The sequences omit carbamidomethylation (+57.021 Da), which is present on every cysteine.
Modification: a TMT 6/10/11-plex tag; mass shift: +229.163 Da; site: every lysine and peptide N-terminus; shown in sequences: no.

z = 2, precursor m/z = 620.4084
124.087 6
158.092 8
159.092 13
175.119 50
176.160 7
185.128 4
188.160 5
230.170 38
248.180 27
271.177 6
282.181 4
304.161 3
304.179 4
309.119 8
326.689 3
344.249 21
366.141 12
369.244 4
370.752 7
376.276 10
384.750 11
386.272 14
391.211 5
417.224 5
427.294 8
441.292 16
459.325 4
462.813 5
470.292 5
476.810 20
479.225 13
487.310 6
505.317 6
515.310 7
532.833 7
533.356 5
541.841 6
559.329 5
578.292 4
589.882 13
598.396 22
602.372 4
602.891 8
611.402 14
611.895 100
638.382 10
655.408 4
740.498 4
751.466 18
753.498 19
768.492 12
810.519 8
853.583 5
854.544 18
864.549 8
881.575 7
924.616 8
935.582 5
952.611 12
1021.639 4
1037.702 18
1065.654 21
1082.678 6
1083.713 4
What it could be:
  RTPALIALR (very strong, 99%)
Mods: only the fixed ones
Chemical formula: C53[13C]4H103N16[15N]O13
Error: -0.3 ppm
Explained intensity: 58%
Cleavages seen: 7 of 8
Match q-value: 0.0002
Observed mass: 1238.802 Da
Order not fixed by the main ion series: P3-A4
Peak assignments: y1-17 158.092, y1 175.119, AL internal 185.128, cleaved tag 230.170, y2-17 271.177, PAL internal 282.181, b5^2 384.750, b1 386.272, b6^2 441.292, a2 459.325, b2-17 470.292, b7^2 476.810, b8^2 533.356, precursor-18^2 611.402, precursor-17^2 611.895, b4-17 638.382, b4 655.408, a5 740.498, b5-17 751.466, y7 753.498, b5 768.492, a6 853.583, y8 854.544, b6-17 864.549, b6 881.575, a7 924.616, b7-17 935.582, b7 952.611

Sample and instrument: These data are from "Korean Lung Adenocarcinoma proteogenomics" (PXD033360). The origin of the sample is Homo sapiens. Sample conditions: material: lung tissue; clinical group: never-smoker lung adenocarcinoma without EGFR or ALK alteration; extract: tryptic peptides, high-pH reversed-phase fraction, global proteome; fraction: 10. The protein sample was treated with trypsin for digestion. Acquisition details: instrument Q Exactive, fragmentation HCD.